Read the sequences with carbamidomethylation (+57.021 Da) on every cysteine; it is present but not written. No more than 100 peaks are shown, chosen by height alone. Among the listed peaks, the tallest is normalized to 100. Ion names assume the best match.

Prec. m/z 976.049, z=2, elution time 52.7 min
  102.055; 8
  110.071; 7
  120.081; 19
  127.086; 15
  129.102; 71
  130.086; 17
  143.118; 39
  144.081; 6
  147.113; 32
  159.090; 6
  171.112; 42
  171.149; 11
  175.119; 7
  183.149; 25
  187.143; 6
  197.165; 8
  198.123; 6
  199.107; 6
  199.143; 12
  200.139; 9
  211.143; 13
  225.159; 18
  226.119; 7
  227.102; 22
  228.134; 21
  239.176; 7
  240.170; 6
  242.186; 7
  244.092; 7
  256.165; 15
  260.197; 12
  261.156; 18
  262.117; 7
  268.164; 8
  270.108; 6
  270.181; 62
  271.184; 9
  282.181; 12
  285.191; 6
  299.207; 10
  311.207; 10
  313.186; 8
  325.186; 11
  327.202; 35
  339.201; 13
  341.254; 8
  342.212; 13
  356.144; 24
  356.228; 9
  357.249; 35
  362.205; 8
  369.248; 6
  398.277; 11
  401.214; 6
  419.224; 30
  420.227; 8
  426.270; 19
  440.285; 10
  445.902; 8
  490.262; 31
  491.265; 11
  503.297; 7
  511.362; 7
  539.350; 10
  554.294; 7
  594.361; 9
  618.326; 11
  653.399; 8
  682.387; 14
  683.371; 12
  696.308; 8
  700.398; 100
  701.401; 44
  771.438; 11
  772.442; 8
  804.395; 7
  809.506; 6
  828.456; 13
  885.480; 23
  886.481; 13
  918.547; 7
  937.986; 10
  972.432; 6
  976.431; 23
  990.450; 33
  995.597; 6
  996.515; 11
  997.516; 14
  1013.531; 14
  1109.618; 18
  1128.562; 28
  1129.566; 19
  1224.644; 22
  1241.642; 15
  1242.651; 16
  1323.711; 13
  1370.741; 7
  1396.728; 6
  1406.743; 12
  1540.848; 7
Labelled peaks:
- 129.10: y_1-H2O+
- 130.09: y_1-NH3+
- 143.12: a_2+
- 147.11: y_1+
- 171.11: b_2+
- 171.15: int VV-CO
- 183.15: int PL-CO
- 199.14: int VV
- 211.14: int PL
- 226.12: int GAP
- 242.19: a_3+
- 244.09: int DQ
- 256.17: int VVG
- 261.16: y_2+
- 270.18: b_3+
- 271.18: b_3+ 13C
- 282.18: int APL
- 285.19: int IK[Carbamyl]
- 339.20: int GAPL
- 341.25: a_4+
- 342.21: int GIK[Carbamyl]
- 362.21: y_3+
- 369.25: b_4+
- 398.28: a_5+
- 401.21: y_4-H2O+
- 419.22: y_4+
- 420.23: y_4+ 13C
- 426.27: b_5+
- 490.26: y_5+
- 491.27: y_5+ 13C
- 511.36: a_6+
- 539.35: b_6+
- 554.29: int PLAGTN
- 682.39: y_7-H2O+
- 683.37: y_7-NH3+
- 700.40: y_7+
- 701.40: y_7+ 13C
- 771.44: y_8+
- 772.44: y_8+ 13C
- 828.46: y_9+
- 885.48: y_10+
- 886.48: y_10+ 13C
- 996.52: y_11-NH3+
- 1013.53: y_11+
- 1128.56: y_12+
- 1129.57: y_12+ 13C
- 1241.64: y_13+
- 1242.65: y_13+ 13C
Interpretation: GIVVGIK[Carbamyl]LDQGGAPLAGTNK - 0.99
Protein's organism: Homo sapiens
Precursor neutral mass: 1950.083 Da

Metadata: organism=Homo sapiens. Recorded for this sample: clinical group: histologically normal; time: adult; material: kidney; extract: SDS-PAGE gel protein fractionation; method: gel fractionation, LTQ Orbitrap Velos; fraction: 14. Digestion: trypsin. Fragmentation method: HCD.